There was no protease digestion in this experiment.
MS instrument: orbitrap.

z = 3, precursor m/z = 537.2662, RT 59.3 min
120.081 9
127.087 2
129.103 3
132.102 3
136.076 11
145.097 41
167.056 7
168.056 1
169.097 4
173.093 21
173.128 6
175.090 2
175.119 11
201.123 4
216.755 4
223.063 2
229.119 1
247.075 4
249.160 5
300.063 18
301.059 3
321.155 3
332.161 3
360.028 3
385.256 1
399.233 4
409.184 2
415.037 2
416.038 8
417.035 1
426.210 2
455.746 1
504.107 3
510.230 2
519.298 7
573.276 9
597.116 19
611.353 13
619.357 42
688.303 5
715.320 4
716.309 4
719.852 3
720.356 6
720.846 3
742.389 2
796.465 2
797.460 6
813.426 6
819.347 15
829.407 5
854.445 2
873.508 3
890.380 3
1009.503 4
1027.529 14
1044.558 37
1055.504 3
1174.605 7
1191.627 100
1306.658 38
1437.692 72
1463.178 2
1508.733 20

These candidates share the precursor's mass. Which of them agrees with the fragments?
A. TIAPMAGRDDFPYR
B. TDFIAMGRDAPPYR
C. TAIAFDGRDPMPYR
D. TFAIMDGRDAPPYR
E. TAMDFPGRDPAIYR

Option E.

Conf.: 99%
Fragment annotation:
y1 175.119
y5 619.357
y9 1044.558
y10 1191.627
y11 1306.658
y12 1437.692
y13 1508.733
b2 173.093
y2-17 321.155
y9-17 1027.529
y10-17 1174.605
a2 145.097
internal PA 169.097
internal MD 247.075
internal PGRD 426.210
F immonium 120.081
Y immonium 136.076